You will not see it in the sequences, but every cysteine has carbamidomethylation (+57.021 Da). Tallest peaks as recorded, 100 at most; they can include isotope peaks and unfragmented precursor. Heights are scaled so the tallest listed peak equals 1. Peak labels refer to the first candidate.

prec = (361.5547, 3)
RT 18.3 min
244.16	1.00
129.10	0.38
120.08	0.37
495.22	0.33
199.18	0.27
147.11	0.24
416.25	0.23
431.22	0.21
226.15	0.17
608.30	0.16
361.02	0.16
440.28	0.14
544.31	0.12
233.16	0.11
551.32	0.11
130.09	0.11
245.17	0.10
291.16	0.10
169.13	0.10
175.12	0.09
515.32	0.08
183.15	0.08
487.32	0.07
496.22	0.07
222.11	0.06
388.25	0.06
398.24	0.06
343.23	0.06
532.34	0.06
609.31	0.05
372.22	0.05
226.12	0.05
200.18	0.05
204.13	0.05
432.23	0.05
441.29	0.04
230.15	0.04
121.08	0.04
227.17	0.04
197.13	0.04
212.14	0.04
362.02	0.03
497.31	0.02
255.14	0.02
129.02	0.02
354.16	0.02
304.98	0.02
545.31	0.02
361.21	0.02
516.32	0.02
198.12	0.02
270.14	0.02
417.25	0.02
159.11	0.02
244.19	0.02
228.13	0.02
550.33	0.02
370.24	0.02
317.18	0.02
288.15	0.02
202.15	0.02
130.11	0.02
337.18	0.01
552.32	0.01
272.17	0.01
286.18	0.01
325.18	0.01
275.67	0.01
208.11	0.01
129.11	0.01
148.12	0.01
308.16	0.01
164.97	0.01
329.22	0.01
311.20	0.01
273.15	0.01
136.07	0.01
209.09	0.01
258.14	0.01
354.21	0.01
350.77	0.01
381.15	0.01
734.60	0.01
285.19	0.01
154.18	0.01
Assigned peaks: [(129.10, "y1-H2O"), (130.09, "y1-NH3"), (130.11, "y1-H2O isotope"), (147.11, "y1"), (148.12, "y1 isotope"), (202.15, "a2"), (212.14, "b2-H2O"), (226.15, "y2-H2O"), (230.15, "b2"), (244.16, "y2"), (245.17, "y2 isotope"), (270.14, "internal TSV-H2O"), (286.18, "internal SVV"), (288.15, "internal TSV"), (317.18, "b3"), (325.18, "internal VQP"), (388.25, "a4"), (398.24, "b4-H2O"), (416.25, "b4"), (417.25, "b4 isotope"), (440.28, "y4"), (441.29, "y4 isotope"), (487.32, "a5"), (497.31, "b5-H2O"), (515.32, "b5"), (516.32, "b5 isotope"), (551.32, "y5-NH3")]
First choice: KTSVVQPVPK
Chance of being right: 99%
Also possible: nothing close
Modified residues: none | Theoretical neutral mass: 1081.6495 Da | Precursor error: -6.7 ppm | Intensity explained: 48% | Bond coverage: 7 of 9 | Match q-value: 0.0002 | Precursor neutral mass: 1081.642 Da | Stretches of unproven order: K1-T2, P7-V8

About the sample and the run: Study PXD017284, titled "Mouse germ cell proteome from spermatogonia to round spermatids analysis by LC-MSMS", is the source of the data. Sample: Mus musculus. The sample: material: male germ cells; fraction: fraction 5. Enzyme: trypsin. Spectra from Q Exactive HF, fragmentation method HCD.